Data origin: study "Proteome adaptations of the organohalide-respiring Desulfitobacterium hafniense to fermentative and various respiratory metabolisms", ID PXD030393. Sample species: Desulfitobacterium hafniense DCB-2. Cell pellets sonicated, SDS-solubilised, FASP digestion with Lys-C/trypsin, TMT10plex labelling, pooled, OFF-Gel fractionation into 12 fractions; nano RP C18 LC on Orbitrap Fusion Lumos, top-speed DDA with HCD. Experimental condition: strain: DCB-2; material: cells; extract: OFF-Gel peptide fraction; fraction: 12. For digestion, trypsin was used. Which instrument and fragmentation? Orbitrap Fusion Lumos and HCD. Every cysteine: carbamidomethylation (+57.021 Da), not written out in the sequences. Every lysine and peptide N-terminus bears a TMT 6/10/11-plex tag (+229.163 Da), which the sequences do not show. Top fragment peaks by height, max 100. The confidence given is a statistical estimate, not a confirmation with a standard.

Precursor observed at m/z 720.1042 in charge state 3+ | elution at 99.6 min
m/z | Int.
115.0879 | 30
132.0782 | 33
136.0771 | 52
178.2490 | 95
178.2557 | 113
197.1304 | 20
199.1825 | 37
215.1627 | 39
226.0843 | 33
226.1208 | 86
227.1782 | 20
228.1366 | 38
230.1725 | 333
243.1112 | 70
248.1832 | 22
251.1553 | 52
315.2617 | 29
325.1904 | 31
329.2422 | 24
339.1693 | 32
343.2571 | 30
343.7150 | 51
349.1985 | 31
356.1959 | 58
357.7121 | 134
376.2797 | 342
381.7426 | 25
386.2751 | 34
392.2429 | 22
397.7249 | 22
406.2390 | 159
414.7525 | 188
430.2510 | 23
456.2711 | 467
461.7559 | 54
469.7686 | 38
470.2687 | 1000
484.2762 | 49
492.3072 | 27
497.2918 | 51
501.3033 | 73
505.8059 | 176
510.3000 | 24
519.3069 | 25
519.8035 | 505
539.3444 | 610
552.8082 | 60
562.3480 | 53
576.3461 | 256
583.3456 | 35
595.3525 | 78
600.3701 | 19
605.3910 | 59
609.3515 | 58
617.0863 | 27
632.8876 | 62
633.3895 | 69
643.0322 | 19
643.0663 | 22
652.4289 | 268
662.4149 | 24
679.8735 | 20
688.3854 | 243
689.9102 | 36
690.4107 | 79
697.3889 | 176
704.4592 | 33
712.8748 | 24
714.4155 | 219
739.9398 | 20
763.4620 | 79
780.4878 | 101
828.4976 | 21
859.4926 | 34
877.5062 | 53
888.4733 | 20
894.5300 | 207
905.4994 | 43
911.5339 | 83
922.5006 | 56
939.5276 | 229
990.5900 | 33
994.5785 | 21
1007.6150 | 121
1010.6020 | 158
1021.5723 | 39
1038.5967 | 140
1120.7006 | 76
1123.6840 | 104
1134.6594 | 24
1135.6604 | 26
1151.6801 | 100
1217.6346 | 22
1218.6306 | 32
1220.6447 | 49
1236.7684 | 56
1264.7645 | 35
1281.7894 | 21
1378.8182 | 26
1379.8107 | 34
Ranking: {"RDVNPQVLLNQLYK": "firm, 99%"}
Calculated monoisotopic mass: 2157.2676 Da | Precursor mass error: +10.7 ppm | Intensity explained: 71% | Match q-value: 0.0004 | Source protein: DNA gyrase subunit A (gyrA, B8FXX1) | Residues: 311-324 | Taxon: Desulfitobacterium hafniense | Precursor neutral mass: 2157.291 Da
Annotated peaks: 136.0771 -> imm(Y), 199.1825 -> internal-LL-CO, 226.1208 -> internal-PQ, 227.1782 -> internal-LL, 228.1366 -> internal-QV, 230.1725 -> whole tag, 243.1112 -> internal-NQ, 251.1553 -> b2++, 325.1904 -> internal-PQV, 349.1985 -> b4-NH3++, 356.1959 -> internal-LNQ, 357.7121 -> b4++, 376.2797 -> y1, 386.2751 -> b1, 397.7249 -> b5-NH3++, 406.2390 -> b5++, 461.7559 -> b6-NH3++, 470.2687 -> b6++, 484.2762 -> b2-NH3, 501.3033 -> b2, 519.8035 -> b7++, 539.3444 -> y2, 576.3461 -> b8++, 583.3456 -> b3-NH3, 600.3701 -> b3, 632.8876 -> b9++, 633.3895 -> b9++ iso1, 652.4289 -> y3, 689.9102 -> b10++, 697.3889 -> b4-NH3, 714.4155 -> b4, 763.4620 -> y4-NH3, 780.4878 -> y4, 877.5062 -> y5-NH3, 894.5300 -> y5, 911.5339 -> a6, 922.5006 -> b6-NH3, 939.5276 -> b6, 990.5900 -> y6-NH3, 1007.6150 -> y6, 1010.6020 -> a7, 1021.5723 -> b7-NH3, 1038.5967 -> b7, 1120.7006 -> y7, 1123.6840 -> a8, 1134.6594 -> b8-NH3, 1135.6604 -> b8-NH3 iso1, 1151.6801 -> b8, 1236.7684 -> a9, 1264.7645 -> b9, 1378.8182 -> b10, 1379.8107 -> b10 iso1